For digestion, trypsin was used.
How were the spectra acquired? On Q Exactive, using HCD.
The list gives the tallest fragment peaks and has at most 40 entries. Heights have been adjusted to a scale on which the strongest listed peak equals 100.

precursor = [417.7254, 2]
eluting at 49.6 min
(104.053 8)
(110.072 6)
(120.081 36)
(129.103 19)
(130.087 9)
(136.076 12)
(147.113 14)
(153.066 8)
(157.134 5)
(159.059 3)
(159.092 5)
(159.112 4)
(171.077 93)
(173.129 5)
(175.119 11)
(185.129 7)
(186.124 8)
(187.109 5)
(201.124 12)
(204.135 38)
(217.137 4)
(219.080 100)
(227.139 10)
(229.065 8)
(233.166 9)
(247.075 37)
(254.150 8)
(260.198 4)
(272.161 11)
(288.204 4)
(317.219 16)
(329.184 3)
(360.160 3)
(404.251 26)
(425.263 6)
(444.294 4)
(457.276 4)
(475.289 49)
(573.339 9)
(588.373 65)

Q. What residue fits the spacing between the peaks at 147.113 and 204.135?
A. Spacing 57.022 -> glycine (G), residue mass 57.021.

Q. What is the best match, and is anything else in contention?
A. DMLASLGK, almost certain

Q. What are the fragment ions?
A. 104.053 is imm. M, 129.103 is y1-H2O, 130.087 is y1-NH3, 147.113 is y1, 157.134 is int(LA-CO), 173.129 is int(SL-CO), 185.129 is int(LA), 186.124 is y2-H2O, 187.109 is y2-NH3, 201.124 is int(SL), 204.135 is y2, 219.080 is a2, 229.065 is b2-H2O, 247.075 is b2, 254.150 is int(LAS-H2O), 272.161 is int(LAS), 317.219 is y3, 329.184 is int(ASLG), 360.160 is b3, 404.251 is y4, 457.276 is y5-H2O, 475.289 is y5, 588.373 is y6

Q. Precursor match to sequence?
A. Expected m/z 417.7231; deviation +5.5 ppm.

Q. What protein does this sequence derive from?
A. Myosin regulatory light polypeptide 9 (MYL9, P24844), residues 56 to 63; number of other genes with the same peptide: 2.

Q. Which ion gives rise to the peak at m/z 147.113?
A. m/z 147.113: y1, the last residue (K), charge 1+.

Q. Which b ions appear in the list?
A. b2 and b3.